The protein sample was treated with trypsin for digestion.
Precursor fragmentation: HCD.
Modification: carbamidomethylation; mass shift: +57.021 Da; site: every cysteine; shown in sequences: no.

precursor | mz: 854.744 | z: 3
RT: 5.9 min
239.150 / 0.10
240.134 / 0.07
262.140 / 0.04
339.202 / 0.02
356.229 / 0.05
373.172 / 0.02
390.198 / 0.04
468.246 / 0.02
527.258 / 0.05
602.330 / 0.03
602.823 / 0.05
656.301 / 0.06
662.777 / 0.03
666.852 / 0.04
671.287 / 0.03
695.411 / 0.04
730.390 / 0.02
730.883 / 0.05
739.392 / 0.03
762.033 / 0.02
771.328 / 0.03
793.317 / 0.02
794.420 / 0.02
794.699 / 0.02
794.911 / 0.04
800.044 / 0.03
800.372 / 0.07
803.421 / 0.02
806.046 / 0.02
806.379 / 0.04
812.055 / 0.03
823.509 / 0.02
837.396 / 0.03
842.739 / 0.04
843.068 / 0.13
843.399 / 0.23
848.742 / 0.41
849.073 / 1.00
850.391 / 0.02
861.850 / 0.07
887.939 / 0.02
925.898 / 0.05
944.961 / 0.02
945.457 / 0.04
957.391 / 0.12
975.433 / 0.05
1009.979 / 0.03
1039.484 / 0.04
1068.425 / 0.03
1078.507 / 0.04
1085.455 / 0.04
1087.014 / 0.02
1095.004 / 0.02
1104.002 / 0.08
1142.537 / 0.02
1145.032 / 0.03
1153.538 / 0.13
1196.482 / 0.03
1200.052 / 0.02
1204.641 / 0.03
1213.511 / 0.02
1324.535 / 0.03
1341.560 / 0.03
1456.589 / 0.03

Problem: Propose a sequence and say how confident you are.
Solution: QKVEKVKHEDQQQGEDEHQDK
Match confidence: 0.99

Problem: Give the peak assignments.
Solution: [(239.150, "b2-H2O"), (240.134, "b2-NH3"), (262.140, "y2"), (339.202, "b3-NH3"), (356.229, "b3"), (373.172, "y3-NH3"), (390.198, "y3"), (468.246, "b4-NH3"), (527.258, "y4"), (602.330, "b10-H2O^2"), (602.823, "b10-NH3^2"), (656.301, "y5"), (662.777, "y11-NH3^2"), (666.852, "b11-NH3^2"), (671.287, "y11^2"), (695.411, "b6-NH3"), (730.390, "b12-H2O^2"), (730.883, "b12-NH3^2"), (739.392, "b12^2"), (771.328, "y6"), (793.317, "y13^2"), (794.420, "b13-H2O^2"), (794.911, "b13-NH3^2"), (803.421, "b13^2"), (812.055, "y20^3"), (823.509, "b7-NH3"), (848.742, "p-H2O^3"), (849.073, "p-NH3^3"), (861.850, "y14^2"), (887.939, "b15-NH3^2"), (925.898, "y15^2"), (944.961, "b16-H2O^2"), (945.457, "b16-NH3^2"), (957.391, "y8"), (975.433, "y16^2"), (1009.979, "b17-NH3^2"), (1039.484, "y17^2"), (1068.425, "y9-NH3"), (1078.507, "b18-NH3^2"), (1085.455, "y9"), (1087.014, "b18^2"), (1095.004, "y18-H2O^2"), (1104.002, "y18^2"), (1142.537, "b19-NH3^2"), (1145.032, "y19-NH3^2"), (1153.538, "y19^2"), (1196.482, "y10-NH3"), (1200.052, "b20-NH3^2"), (1204.641, "b10-NH3"), (1213.511, "y10"), (1324.535, "y11-NH3"), (1341.560, "y11"), (1456.589, "y12")]